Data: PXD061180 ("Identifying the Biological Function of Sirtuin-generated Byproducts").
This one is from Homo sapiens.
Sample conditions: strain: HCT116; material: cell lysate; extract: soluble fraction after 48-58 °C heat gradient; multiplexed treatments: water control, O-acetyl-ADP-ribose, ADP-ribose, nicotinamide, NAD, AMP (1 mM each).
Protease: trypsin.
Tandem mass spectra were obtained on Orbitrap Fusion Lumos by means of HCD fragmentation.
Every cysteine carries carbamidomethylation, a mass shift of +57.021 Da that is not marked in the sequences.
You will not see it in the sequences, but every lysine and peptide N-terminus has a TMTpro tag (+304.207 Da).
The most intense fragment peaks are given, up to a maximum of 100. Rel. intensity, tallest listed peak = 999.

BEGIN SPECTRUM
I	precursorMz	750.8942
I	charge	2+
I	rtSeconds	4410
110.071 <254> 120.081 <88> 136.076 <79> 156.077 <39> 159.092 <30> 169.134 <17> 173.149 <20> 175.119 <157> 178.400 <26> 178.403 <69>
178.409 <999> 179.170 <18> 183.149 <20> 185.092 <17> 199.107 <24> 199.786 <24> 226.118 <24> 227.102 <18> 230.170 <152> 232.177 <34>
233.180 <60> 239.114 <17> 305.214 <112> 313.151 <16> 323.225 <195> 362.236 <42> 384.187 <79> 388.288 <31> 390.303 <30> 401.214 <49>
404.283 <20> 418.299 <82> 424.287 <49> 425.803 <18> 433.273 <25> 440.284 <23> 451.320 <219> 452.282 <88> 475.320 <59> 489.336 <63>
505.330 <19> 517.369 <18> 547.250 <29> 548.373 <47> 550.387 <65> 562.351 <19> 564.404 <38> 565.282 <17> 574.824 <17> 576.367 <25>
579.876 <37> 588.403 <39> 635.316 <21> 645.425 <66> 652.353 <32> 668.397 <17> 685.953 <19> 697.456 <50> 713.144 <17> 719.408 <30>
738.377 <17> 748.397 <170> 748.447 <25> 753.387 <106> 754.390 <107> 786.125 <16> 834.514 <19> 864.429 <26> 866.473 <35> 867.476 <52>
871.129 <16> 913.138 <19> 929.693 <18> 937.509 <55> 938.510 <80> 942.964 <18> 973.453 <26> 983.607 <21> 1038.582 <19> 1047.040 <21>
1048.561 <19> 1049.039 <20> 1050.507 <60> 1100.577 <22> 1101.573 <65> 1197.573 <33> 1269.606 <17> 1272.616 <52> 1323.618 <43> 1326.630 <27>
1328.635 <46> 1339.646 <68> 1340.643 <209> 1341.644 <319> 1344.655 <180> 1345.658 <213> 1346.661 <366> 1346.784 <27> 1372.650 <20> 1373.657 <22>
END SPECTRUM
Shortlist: {"FWDLAYPER": "99%"}
Precursor mass error: +0.3 ppm
Backbone bonds with an ion: 6 of 8
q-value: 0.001
From protein: Phosphoinositide 3-kinase regulatory subunit 4 (PIK3R4, Q99570)
Observed mass: 1499.774 Da
Peaks accounted for: F immonium 120.081, Y immonium 136.076, W immonium 159.092, y1 175.119, intact tag 305.214, y3-NH3 384.187, y3 401.214, a1 424.287, b1 452.282, y4-NH3 547.250, y5 635.316, y6 748.397, b3 753.387, b4 866.473, b5 937.509, b6 1100.577